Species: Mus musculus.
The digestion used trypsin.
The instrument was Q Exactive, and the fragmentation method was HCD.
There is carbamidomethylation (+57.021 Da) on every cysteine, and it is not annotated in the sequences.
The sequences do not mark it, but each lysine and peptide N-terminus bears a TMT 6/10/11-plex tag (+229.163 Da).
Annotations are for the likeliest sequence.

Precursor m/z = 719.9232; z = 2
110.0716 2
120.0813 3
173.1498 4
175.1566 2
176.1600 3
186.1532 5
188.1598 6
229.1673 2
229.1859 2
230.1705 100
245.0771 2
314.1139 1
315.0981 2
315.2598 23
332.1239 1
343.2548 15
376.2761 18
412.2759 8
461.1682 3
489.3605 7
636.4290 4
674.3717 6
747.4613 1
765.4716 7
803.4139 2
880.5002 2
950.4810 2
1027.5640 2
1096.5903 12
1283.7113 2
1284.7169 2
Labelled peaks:
whole tag 230.1705
a1+ 315.2598
y1+ 376.2761
b1+ 343.2548
y7+ 1096.5903
b2+ 412.2759
y2+ 489.3605
y4+ 765.4716
b4+ 674.3717
y3+ 636.4290
immonium F 120.0813
int. S[-18.0106]FDE 461.1682
b5+ 803.4139
int. DE 245.0771
y6+ 1027.5640
b6+ 950.4810
y5+ 880.5002
y4-H2O+ 747.4613
int. S[-18.0106]FD-H2O 314.1139
int. S[-18.0106]FD 332.1239
Candidates, best first:
#1 IS[-18.0106]FDEFIK	90%
Modified residues: dehydration on S2
Error: +3.1 ppm
Share of listed intensity explained: 87%
Bond coverage: 7 of 7
From protein: Plastin-2 (Lcp1, Q61233)
Location: 69-76
Taxon: Mus musculus
Residues the ladder does not order: none